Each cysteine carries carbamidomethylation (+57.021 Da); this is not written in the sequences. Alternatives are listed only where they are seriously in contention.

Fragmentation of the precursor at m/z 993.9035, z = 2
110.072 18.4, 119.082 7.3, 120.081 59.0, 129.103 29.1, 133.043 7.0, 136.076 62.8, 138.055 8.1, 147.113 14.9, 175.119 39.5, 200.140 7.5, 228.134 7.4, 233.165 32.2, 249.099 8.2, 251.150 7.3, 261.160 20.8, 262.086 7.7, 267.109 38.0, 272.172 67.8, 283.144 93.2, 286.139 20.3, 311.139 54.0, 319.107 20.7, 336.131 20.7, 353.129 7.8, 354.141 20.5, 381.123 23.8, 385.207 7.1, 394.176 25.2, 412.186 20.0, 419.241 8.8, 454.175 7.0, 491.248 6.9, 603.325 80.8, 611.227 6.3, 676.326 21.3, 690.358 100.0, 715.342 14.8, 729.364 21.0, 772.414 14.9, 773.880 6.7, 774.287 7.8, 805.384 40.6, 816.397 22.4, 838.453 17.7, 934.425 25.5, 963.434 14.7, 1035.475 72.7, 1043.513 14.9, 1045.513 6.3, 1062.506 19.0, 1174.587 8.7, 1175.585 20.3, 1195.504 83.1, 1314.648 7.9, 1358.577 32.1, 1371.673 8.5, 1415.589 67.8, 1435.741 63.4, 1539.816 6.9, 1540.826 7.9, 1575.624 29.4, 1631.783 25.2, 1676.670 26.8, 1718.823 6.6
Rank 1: FYTCGYCTEDSPSFPR (almost certain)
Molecular formula: C87H119N21O29S2; Calculated monoisotopic mass: 1985.7924 Da; Share of listed intensity explained: 63%; Bond coverage: 13 of 15; Protein: Zinc finger protein 592 (ZNF592, Q92610); Order taken from the database: F1-Y2, P12-S13
Marked peaks: F immonium at 120.081, C(cam) immonium at 133.043, Y immonium at 136.076, y1 at 175.119, TC internal at 262.086, y2 at 272.172, a2 at 283.144, b2 at 311.139, TCG internal at 319.107, CGY internal at 381.123, b3-H2O at 394.176, b3 at 412.186, y3 at 419.241, y5 at 603.325, b5-H2O at 611.227, y6 at 690.358, b6-H2O at 774.287, y7 at 805.384, y8 at 934.425, y9 at 1035.475, y10 at 1195.504, y11 at 1358.577, y12 at 1415.589, y13 at 1575.624, y14 at 1676.670

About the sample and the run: Derived from Homo sapiens. Sample conditions: material: kidney tissue; method: LC-MS/MS, Q Exactive HF. Digestion protease: trypsin. Fragmentation: HCD.